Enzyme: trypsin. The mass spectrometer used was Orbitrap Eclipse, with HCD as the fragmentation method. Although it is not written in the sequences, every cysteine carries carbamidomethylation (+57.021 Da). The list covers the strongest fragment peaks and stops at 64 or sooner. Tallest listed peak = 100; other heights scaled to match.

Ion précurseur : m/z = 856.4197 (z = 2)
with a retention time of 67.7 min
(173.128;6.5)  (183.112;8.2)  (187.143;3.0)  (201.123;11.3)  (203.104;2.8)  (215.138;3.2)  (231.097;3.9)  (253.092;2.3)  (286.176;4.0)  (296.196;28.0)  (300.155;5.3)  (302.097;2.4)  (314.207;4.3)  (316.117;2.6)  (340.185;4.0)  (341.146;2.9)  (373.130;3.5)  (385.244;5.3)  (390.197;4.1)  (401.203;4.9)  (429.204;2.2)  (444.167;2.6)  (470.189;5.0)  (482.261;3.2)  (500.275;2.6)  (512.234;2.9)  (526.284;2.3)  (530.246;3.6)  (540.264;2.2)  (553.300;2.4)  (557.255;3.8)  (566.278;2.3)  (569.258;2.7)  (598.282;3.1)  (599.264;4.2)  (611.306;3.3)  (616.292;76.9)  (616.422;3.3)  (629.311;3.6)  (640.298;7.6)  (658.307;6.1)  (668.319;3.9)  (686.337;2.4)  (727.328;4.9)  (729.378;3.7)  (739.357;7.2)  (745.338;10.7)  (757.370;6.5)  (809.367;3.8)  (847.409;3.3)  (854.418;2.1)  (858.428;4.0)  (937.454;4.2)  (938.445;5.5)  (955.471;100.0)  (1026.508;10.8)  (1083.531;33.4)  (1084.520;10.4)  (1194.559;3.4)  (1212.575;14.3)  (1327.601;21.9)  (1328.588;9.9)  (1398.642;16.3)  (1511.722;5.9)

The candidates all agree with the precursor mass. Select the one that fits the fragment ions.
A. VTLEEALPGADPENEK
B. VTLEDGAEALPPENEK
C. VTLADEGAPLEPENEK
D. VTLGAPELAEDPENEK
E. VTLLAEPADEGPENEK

VTLADEGAPLEPENEK, candidate C.

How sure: 0.99
Fragment assignments: 173.128 [a2]; 183.112 [b2-H2O]; 187.143 [int TL-CO]; 201.123 [b2]; 215.138 [int TL]; 286.176 [int TLA]; 296.196 [b3-H2O]; 300.155 [int LAD]; 302.097 [int DEG]; 314.207 [b3]; 316.117 [int ADE]; 340.185 [int PLE]; 341.146 [int PEN]; 385.244 [b4]; 390.197 [y3]; 401.203 [int TLAD]; 470.189 [int EPEN]; 482.261 [b5-H2O]; 500.275 [b5]; 566.278 [int PLEPE]; 598.282 [y5-H2O]; 599.264 [y5-NH3]; 611.306 [b6-H2O]; 616.292 [y5]; 629.311 [b6]; 668.319 [b7-H2O]; 686.337 [b7]; 727.328 [y6-H2O]; 729.378 [a8]; 739.357 [b8-H2O]; 745.338 [y6]; 757.370 [b8]; 847.409 [p-H2O^2]; 854.418 [b9]; 858.428 [y7]; 937.454 [y8-H2O]; 938.445 [y8-NH3]; 955.471 [y8]; 1026.508 [y9]; 1083.531 [y10]; 1194.559 [y11-H2O]; 1212.575 [y11]; 1327.601 [y12]; 1398.642 [y13]; 1511.722 [y14]